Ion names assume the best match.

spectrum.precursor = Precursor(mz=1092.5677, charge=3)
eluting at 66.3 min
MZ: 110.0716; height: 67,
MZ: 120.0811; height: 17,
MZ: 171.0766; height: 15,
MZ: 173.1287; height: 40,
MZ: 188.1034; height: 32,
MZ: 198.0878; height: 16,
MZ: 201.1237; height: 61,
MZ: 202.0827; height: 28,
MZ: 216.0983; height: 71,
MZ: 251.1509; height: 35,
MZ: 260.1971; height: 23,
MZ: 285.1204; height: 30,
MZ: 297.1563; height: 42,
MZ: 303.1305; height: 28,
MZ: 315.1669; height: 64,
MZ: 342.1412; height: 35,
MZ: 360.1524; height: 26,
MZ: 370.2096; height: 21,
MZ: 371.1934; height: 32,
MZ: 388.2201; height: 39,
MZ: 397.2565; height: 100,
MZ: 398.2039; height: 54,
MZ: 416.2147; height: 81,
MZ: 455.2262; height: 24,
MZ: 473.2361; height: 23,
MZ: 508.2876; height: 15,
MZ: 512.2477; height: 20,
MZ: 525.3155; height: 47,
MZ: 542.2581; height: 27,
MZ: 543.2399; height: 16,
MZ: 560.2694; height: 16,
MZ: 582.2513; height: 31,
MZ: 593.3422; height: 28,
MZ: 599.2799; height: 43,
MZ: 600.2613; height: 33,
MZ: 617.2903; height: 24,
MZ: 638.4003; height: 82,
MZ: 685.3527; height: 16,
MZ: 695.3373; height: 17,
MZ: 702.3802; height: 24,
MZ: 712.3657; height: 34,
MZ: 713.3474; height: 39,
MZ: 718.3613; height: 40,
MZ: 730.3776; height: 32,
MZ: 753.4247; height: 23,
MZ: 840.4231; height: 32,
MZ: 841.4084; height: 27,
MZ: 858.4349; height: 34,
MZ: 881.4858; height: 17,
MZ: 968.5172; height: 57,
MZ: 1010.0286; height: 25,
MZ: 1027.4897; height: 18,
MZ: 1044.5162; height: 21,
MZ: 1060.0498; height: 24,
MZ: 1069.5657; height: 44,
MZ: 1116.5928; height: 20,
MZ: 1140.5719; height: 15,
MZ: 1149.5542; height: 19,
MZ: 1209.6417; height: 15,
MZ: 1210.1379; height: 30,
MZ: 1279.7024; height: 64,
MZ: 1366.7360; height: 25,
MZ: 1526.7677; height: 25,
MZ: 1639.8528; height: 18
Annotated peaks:
m/z 260.1971: y2 +LK
m/z 397.2565: y3 +H
m/z 525.3155: y4 +Q
m/z 638.4003: y5 +I
m/z 753.4247: y6 +D
m/z 881.4858: y7 +Q
m/z 968.5172: y8 +S
m/z 1069.5657: y9 +T
m/z 1279.7024: y11 +PL
m/z 1366.7360: y12 +S
m/z 1526.7677: y13 +C[Carbamidomethyl]
m/z 1639.8528: y14 +L
m/z 1060.0498: y19^2
m/z 1116.5928: y20^2 +L
m/z 1209.6417: y21^2 +W
m/z 201.1237: b2 +LS
m/z 315.1669: b3 +N
m/z 416.2147: b4 +T
m/z 473.2361: b5 +G
m/z 560.2694: b6 +S
m/z 617.2903: b7 +G
m/z 730.3776: b8 +L
m/z 858.4349: b9 +Q
m/z 1044.5162: b10 +W
m/z 508.2876: y4-NH3
m/z 297.1563: b3-H2O
m/z 398.2039: b4-H2O
m/z 455.2262: b5-H2O
m/z 542.2581: b6-H2O
m/z 543.2399: b6-NH3
m/z 599.2799: b7-H2O
m/z 600.2613: b7-NH3
m/z 712.3657: b8-H2O
m/z 713.3474: b8-NH3
m/z 840.4231: b9-H2O
m/z 841.4084: b9-NH3
m/z 1027.4897: b10-NH3
m/z 1140.5719: b11-NH3
m/z 173.1287: a2
m/z 388.2201: a4
m/z 702.3802: a8
m/z 188.1034: int NT-CO
m/z 198.0878: int NT-H2O
m/z 202.0827: int SN
m/z 216.0983: int NT
m/z 251.1509: int LH
m/z 285.1204: int SNT-H2O
m/z 303.1305: int SNT
m/z 360.1524: int SNTG
m/z 110.0716: H immonium
m/z 1210.1379: y21^2 iso1
Matches:
1) LSNTGSGLQWLTGALHLC[Carbamidomethyl]SPLTSQDIQHLK (prob. 99%)
Mods: carbamidomethylation on C18
Elemental formula: C143H231N41O45S
Error: +1.3 ppm
Bonds covered: 22 of 29
Protein match: Lysosomal Pro-X carboxypeptidase (PRCP, P42785)
Protein's organism: Homo sapiens
Stretches of unproven order: L1-S2, T12-H16, P20-L21, L29-K30

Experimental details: The sample was taken from Homo sapiens. Digested with trypsin. Fragmentation used: HCD.